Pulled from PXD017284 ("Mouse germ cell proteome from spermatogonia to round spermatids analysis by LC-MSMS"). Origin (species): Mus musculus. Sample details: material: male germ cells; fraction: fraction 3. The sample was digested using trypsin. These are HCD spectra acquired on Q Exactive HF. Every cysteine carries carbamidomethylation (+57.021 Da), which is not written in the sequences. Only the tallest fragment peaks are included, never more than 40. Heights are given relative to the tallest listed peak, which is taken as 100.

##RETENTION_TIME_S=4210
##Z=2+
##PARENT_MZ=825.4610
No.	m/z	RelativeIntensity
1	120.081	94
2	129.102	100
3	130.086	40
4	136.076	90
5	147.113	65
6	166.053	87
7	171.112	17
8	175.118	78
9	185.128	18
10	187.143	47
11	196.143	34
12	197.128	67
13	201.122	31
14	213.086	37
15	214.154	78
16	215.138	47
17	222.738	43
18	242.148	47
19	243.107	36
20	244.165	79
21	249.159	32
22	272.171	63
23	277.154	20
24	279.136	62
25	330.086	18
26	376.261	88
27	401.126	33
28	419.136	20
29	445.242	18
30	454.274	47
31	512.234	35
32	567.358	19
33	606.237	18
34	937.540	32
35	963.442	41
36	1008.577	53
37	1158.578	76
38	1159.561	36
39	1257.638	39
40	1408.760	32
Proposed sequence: QLADTLAELQLHAVK, 90%
PTMs: none | Formula: C73H124N20O23 | Calculated mass: 1648.9148 Da | Matched intensity: 29% | Cleavages seen: 6 of 14 | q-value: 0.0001 | Protein: Tax1-binding protein 1 homolog (Tax1bp1, Q3UKC1) | Location: 404-418 | Species: Mus musculus | Measured neutral mass: 1648.907 Da
What each peak is:
147.11 → y1 +K
454.27 → y4 +HAV
567.36 → y5 +L
937.54 → y8 +ELQ
1008.58 → y9 +A
1408.76 → y13
242.15 → b2 +QL
129.10 → y1-H2O
130.09 → y1-NH3
512.23 → b5-NH3
214.15 → a2